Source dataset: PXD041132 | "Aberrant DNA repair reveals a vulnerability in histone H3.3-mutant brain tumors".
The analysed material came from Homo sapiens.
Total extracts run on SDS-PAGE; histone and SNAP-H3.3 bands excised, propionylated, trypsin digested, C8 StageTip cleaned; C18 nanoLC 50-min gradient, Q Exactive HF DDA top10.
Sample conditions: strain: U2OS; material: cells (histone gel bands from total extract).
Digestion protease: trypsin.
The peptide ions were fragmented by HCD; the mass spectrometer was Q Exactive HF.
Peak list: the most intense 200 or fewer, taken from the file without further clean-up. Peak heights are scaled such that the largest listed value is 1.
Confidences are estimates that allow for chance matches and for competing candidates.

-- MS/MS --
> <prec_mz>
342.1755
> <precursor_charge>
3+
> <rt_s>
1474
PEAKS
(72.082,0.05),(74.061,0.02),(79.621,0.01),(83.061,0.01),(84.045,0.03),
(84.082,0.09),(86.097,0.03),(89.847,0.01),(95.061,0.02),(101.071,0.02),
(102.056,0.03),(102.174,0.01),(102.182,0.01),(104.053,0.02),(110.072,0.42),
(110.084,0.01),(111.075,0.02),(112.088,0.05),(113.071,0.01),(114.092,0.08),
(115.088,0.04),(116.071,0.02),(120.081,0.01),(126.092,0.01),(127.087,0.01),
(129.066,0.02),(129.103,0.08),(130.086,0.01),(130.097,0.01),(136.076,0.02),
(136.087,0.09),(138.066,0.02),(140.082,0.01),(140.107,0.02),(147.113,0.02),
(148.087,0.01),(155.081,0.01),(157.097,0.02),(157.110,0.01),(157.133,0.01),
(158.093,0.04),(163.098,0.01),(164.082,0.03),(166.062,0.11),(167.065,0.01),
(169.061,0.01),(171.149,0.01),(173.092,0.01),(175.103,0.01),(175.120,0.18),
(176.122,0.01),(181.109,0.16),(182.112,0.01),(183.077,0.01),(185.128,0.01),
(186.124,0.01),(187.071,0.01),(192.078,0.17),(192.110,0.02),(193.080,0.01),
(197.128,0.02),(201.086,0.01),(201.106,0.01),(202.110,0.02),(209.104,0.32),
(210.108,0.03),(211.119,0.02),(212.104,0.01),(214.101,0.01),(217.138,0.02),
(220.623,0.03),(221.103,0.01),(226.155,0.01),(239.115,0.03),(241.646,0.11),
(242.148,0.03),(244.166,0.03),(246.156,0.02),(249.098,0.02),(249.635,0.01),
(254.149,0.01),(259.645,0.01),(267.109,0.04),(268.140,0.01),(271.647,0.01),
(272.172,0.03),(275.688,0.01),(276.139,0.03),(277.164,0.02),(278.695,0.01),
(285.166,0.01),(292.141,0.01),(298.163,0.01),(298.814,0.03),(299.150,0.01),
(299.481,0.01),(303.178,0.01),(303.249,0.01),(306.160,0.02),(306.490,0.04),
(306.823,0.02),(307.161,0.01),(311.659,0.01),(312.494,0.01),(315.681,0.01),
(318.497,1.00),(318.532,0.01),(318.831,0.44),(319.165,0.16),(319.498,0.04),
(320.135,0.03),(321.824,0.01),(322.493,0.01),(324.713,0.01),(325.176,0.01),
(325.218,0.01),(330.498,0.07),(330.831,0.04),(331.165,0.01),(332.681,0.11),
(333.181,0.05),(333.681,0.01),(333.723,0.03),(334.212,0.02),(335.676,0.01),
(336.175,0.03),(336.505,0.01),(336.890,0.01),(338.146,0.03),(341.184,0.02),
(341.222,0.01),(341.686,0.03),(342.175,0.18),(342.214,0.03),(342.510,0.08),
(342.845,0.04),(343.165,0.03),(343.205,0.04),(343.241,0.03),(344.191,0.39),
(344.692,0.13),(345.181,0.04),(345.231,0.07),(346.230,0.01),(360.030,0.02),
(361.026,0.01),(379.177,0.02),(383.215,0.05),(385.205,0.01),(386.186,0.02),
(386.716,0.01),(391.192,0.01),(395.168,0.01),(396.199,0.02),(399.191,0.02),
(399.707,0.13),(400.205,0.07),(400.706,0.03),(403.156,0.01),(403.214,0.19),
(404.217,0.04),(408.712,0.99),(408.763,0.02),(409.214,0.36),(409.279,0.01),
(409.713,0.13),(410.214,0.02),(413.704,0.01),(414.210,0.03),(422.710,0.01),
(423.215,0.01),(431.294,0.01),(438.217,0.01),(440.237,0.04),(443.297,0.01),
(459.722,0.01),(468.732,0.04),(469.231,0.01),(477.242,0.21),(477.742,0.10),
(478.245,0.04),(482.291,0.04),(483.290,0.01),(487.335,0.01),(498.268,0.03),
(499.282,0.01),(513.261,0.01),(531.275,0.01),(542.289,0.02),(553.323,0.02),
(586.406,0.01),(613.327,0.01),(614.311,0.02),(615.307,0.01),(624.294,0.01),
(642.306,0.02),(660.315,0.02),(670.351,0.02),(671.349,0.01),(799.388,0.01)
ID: AHEGARPMR [99%]
PTMs: none | Elemental formula: C41H69N17O12S | Precursor mass error: +1.4 ppm | Bonds covered: 7 of 8 | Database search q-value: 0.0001 | Observed mass: 1023.505 Da | Stretches of unproven order: A5-R6
Peak labels: E-H2O immonium at 84.05, int GA-CO at 101.07, E immonium at 102.06, M immonium at 104.05, H immonium at 110.07, H immonium isotope at 111.08, R-NH3 immonium at 112.09, int GA at 129.07, y1-H2O+ at 157.11, y1-NH3+ at 158.09, int EG-H2O at 169.06, y1+ at 175.12, y1+ isotope at 176.12, a2+ at 181.11, a2+ isotope at 182.11, int EG at 187.07, y3++ at 202.11, b2+ at 209.10, b2+ isotope at 210.11, int HE-CO at 239.12, int HE-H2O at 249.10, int HE at 267.11, y4-NH3++ at 271.65, int GAR at 285.17, y2+ at 306.16, b6++ at 311.66, y5++ at 315.68, y8+++ at 318.50, y8+++ isotope at 318.83, y8+++ 2nd isotope at 319.17, y8+++ 3rd isotope at 319.50, b3-H2O+ at 320.14, y6-NH3++ at 335.68, precursor-H2O+++ at 336.18, precursor-NH3+++ at 336.51, b3+ at 338.15, precursor+++ at 342.18, precursor+++ isotope at 342.51, precursor+++ 2nd isotope at 342.85, y6++ at 344.19, y6++ isotope at 344.69, y3-H2O+ at 385.21, y3-NH3+ at 386.19, b4+ at 395.17, y7-H2O++ at 399.71, y7-H2O++ isotope at 400.21, y7-H2O++ 2nd isotope at 400.71, y3+ at 403.21, y3+ isotope at 404.22, y7++ at 408.71, y7++ isotope at 409.21, y7++ 2nd isotope at 409.71, y7++ 3rd isotope at 410.21, int EGAR at 414.21, y8-NH3++ at 468.73, y8-NH3++ isotope at 469.23, y8++ at 477.24, y8++ isotope at 477.74, y8++ 2nd isotope at 478.25, y4-NH3+ at 542.29, y5-NH3+ at 613.33, y6-NH3+ at 670.35, y6-NH3+ isotope at 671.35, y7-NH3+ at 799.39